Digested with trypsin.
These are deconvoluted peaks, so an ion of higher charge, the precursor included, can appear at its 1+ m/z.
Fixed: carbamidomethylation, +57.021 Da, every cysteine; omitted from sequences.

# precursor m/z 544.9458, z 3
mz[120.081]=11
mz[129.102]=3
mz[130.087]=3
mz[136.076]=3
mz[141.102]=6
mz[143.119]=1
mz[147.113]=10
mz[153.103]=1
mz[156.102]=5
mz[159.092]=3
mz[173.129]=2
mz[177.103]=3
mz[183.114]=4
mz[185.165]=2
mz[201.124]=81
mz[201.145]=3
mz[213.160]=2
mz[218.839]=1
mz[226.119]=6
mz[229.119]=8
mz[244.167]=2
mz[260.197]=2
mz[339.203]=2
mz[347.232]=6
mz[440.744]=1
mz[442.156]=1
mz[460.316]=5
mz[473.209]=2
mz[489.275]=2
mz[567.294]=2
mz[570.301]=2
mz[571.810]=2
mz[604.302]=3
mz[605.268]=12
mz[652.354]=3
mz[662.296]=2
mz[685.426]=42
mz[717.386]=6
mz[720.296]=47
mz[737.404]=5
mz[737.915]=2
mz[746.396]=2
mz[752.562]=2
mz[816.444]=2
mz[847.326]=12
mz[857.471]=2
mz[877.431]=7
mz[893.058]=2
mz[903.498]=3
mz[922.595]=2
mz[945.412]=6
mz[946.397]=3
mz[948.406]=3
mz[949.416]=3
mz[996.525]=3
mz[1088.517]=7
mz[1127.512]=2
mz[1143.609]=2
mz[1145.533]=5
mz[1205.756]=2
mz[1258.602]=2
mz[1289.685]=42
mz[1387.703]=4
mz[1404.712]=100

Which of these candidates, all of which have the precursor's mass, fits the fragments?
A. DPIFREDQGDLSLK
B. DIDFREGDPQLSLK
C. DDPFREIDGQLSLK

B
Totals of matched b and y ions: 4 for A, 11 for B and 4 for C.

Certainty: 99%
Fragment assignments:
147.113,y1
260.197,y2
347.232,y3
460.316,y4
685.426,y6
857.471,y8
571.810,y10²⁺
1289.685,y11
1404.712,y12
229.119,b2
948.406,b8
129.102,y1-H2O
130.087,y1-NH3
201.124,a2
226.119,internal PQ
339.203,internal PQL
120.081,imm F
949.416,b8+i